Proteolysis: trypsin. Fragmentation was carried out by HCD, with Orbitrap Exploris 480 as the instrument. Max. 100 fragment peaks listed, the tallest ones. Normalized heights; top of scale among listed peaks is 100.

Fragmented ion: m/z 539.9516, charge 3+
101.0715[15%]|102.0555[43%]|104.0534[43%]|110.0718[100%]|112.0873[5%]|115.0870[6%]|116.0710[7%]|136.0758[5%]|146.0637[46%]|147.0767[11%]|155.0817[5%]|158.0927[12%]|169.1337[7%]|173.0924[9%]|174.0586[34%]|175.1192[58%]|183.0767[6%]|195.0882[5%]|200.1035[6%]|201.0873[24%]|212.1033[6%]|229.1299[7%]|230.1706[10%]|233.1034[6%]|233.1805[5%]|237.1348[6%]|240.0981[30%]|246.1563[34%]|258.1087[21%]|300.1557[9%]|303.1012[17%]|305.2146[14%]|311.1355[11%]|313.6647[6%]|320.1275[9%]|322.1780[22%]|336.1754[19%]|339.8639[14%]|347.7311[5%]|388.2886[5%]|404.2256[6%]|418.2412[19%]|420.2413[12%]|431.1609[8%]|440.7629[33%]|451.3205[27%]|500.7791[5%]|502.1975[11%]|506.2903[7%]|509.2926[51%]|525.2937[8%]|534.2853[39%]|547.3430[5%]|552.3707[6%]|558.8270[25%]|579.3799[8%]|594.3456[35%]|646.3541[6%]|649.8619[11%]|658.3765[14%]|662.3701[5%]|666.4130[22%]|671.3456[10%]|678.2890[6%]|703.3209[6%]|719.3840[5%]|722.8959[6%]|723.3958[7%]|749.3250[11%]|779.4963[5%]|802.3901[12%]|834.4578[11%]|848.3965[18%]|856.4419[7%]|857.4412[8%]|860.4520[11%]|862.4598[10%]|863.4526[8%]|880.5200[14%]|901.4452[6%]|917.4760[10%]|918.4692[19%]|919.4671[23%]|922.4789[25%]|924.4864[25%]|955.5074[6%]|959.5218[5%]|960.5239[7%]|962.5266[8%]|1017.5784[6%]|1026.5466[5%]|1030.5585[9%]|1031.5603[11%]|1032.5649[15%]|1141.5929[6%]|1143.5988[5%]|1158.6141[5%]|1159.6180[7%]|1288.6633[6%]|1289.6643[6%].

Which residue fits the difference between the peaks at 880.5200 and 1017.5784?
The gap equals 137.0584 and corresponds to histidine (H), which has a residue mass of 137.0589.

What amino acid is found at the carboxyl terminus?
Arginine, i.e. R.

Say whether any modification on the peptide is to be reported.
Yes. The peptide carries the following: acetylation on the N-terminus and a TMTpro tag on K10.

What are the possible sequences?
[Acetyl]-MEQAVHGESK[TMTpro]R (99%)

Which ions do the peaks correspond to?
101.0715 [Q immonium]; 102.0555 [E immonium]; 104.0534 [M immonium]; 110.0718 [H immonium]; 112.0873 [R-NH3 immonium]; 146.0637 [a1]; 158.0927 [y1-NH3]; 174.0586 [b1]; 175.1192 [y1]; 303.1012 [b2]; 305.2146 [whole tag]; 347.7311 [y3(2+)]; 431.1609 [b3]; 440.7629 [y5(2+)]; 500.7791 [y6-NH3(2+)]; 502.1975 [b4]; 509.2926 [y6(2+)]; 558.8270 [y7(2+)]; 594.3456 [y8(2+)]; 649.8619 [y9-NH3(2+)]; 658.3765 [y9(2+)]; 722.8959 [y10(2+)]; 723.3958 [y10(2+) M+1]; 880.5200 [y5]; 1017.5784 [y6]

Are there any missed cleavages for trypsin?
It contains 1, located after K10.

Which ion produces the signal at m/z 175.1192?
Peak m/z 175.1192 -> y1: the last residue (R), charge 1+.

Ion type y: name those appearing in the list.
y1, y3, y5, y6, y7, y8, y9 and y10.